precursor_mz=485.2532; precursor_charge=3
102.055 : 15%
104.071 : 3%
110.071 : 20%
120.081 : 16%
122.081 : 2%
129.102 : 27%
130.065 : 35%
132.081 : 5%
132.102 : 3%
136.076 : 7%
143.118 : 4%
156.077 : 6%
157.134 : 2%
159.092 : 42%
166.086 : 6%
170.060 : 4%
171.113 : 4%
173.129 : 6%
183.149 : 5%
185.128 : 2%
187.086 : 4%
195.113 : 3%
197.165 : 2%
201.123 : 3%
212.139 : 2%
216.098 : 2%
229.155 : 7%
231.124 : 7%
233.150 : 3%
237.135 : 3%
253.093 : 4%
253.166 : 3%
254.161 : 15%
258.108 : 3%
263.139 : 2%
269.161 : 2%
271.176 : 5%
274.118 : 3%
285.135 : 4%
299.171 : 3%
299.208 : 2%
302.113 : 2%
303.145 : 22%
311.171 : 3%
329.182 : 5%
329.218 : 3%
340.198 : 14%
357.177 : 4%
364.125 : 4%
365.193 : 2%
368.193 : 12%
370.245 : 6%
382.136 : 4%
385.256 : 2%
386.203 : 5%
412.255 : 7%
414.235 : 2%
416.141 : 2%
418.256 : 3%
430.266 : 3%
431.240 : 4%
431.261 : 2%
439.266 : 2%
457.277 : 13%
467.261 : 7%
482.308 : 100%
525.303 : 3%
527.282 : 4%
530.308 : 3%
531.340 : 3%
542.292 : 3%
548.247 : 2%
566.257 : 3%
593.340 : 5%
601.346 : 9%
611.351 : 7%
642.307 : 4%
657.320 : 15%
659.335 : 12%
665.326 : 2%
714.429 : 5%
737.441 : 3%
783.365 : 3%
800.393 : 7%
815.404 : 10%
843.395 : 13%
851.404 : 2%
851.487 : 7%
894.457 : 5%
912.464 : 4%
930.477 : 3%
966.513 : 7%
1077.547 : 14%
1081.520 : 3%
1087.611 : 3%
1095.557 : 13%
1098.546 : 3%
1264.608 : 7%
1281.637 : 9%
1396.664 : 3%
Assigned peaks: 132.10 [y1+] | 229.16 [y2+] | 385.26 [y3+] | 482.31 [y4+] | 611.35 [y5+] | 912.46 [y7+] | 370.25 [b3+] | 542.29 [b5+] | 657.32 [b6+] | 843.40 [b7+] | 593.34 [y5-H2O+] | 263.14 [b5-NH3++] | 815.40 [a7+] | 299.17 [internal-IQG] | 416.14 [internal-QGDD] | 102.06 [imm. E] | 159.09 [imm. W]
Call: KIQGDDWEPRPL
Confidence in the match: almost certain
Next best: none
Modifications: none | Molecular formula: C65H100N18O20 | Calculated mass: 1452.7361 Da | Share of listed intensity explained: 33% | Bonds covered: 8 of 11 | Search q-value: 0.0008 | Protein: BAG family molecular chaperone regulator 3 (BAG3, O95817) | Residues: 249-260 | Protein's organism: Homo sapiens | Measured neutral mass: 1452.738 Da | Residues whose order the peaks leave open: K1-Q3, G4-D5
Probably mixed in: KSLTNDWEDHLAVKHF (4+, m/z 485.75): 166.09 [y1+] | 303.15 [y2+] | 329.22 [b3+] | 430.27 [b4+] | 431.24 [y3+] | 530.31 [y4+] | 601.35 [y5+] | 659.34 [b6+] | 714.43 [y6+] | 851.49 [y7+] | 966.51 [y8+] | 1095.56 [y9+] | 1281.64 [y10+] | 1396.66 [y11+]

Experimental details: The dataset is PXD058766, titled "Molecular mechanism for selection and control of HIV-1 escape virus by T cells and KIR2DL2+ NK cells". The study's record names Homo sapiens and Human immunodeficiency virus 1. Sample details: strain: CD4.221-C*12:02; material: B lymphoblastoid cells; treatment: HIV-1 NL4-3 PolV472A infection; genotype: virus Pol V472A mutant; time: 3 days post infection; extract: HLA class I peptides (W6/32 immunoprecipitation); fraction: odd fraction pool. No protease was used to prepare these peptides. Measurements were performed with Q Exactive HF as the instrument.